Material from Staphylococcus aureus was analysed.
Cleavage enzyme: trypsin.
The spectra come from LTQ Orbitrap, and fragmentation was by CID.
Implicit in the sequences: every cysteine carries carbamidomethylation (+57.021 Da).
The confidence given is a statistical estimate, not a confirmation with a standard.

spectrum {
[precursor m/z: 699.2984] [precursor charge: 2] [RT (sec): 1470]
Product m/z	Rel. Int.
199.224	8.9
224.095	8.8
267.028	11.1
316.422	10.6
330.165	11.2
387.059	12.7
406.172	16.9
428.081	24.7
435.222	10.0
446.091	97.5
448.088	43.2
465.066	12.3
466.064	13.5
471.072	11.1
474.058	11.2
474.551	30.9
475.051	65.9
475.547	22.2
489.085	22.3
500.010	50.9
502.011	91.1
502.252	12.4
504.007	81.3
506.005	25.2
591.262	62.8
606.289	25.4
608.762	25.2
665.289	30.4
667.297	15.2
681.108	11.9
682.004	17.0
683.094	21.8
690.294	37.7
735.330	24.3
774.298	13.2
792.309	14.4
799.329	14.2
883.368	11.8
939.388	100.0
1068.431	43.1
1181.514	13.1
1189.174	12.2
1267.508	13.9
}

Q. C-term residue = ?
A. It is tyrosine (Y).

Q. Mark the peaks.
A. 406.172 (y3 +SHY); 606.289 (y5 +SL); 735.330 (y6 +E); 939.388 (y8 +GM[Oxidation]); 1068.431 (y9 +E); 1181.514 (y10 +I); 591.262 (y10^2); 330.165 (b3 +TDI); 792.309 (b7); 608.762 (b11^2); 774.298 (b7-H2O); 667.297 (parent-CH4SO^2); 690.294 (parent-H2O^2)

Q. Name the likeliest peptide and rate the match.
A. TDIEGM[Oxidation]ESLSHY, probability 99%